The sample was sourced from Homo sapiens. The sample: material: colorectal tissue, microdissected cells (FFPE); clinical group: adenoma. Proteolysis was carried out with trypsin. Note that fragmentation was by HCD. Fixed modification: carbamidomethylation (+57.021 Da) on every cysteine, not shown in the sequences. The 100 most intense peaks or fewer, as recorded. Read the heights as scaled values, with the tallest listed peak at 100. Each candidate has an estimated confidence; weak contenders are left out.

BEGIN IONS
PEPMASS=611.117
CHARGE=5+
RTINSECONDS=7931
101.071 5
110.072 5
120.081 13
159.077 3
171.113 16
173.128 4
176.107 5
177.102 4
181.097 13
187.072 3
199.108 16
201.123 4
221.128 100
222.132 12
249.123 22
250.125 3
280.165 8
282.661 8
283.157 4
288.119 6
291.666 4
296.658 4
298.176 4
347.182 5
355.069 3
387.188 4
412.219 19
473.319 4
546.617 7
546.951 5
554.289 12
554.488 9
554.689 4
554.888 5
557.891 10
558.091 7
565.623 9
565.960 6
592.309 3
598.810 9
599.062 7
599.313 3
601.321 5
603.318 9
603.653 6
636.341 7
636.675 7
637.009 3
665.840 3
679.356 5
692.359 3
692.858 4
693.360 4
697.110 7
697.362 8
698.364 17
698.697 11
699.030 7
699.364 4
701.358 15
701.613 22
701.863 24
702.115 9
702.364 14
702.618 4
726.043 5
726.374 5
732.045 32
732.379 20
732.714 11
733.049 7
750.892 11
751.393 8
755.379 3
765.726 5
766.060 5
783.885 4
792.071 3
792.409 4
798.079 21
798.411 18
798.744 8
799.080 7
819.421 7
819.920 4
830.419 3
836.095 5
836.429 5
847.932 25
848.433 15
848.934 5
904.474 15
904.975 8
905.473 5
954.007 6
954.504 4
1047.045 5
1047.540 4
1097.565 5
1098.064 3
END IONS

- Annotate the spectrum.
  473.319 is y4, 601.321 is y11++, 665.840 is y12++, 701.358 is y13++, 750.892 is y14++, 819.421 is y15++, 546.617 is y15+++, 847.932 is y16++, 565.623 is y16+++, 904.474 is y17++, 603.318 is y17+++, 954.007 is y18++, 636.341 is y18+++, 679.356 is y19+++, 1047.045 is y20++, 698.364 is y20+++, 1097.565 is y21++, 732.045 is y21+++, 765.726 is y22+++, 798.079 is y23+++, 836.095 is y24+++, 249.123 is b2, 592.309 is y11-H2O++, 692.359 is y13-H2O++, 221.128 is a2, 159.077 is int TG, 171.113 is int IG, 173.128 is int TV-CO, 181.097 is int PT-H2O, 187.072 is int GE, 199.108 is int PT, 201.123 is int TV, 280.165 is int PTV-H2O, 288.119 is int TGE, 298.176 is int PTV, 387.188 is int TGEV, 412.219 is int PTVN, 110.072 is Imm-H, 120.081 is Imm-F, 222.132 is a2 M+1, 250.125 is b2 M+1, 546.951 is y15+++ M+1, 565.960 is y16+++ M+1, 603.653 is y17+++ M+1, 636.675 is y18+++ M+1, 637.009 is y18+++ M+2, 692.858 is y13-H2O++ M+1, 693.360 is y13-H2O++ M+2, 698.697 is y20+++ M+1, 699.030 is y20+++ M+2, 699.364 is y20+++ M+3, 701.863 is y13++ M+1, 702.364 is y13++ M+2, 732.379 is y21+++ M+1, 732.714 is y21+++ M+2, 733.049 is y21+++ M+3, 751.393 is y14++ M+1, 766.060 is y22+++ M+1, 798.411 is y23+++ M+1, 798.744 is y23+++ M+2, 799.080 is y23+++ M+3, 819.920 is y15++ M+1, 836.429 is y24+++ M+1, 848.433 is y16++ M+1, 848.934 is y16++ M+2, 904.975 is y17++ M+1, 905.473 is y17++ M+2, 954.504 is y18++ M+1, 1047.540 is y20++ M+1, 1098.064 is y21++ M+1

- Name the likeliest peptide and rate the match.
  TFPTVNPTTGEVIGHVAEGDRADVDRAVK (99%)

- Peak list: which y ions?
  y4, y11, y12, y13, y14, y15, y16, y17, y18, y19, y20, y21, y22, y23 and y24.

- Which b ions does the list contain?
  b2.

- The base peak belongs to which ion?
  m/z: 221.128 | Ion: a2 | Description: the first 2 residues (TF), charge 1+, minus CO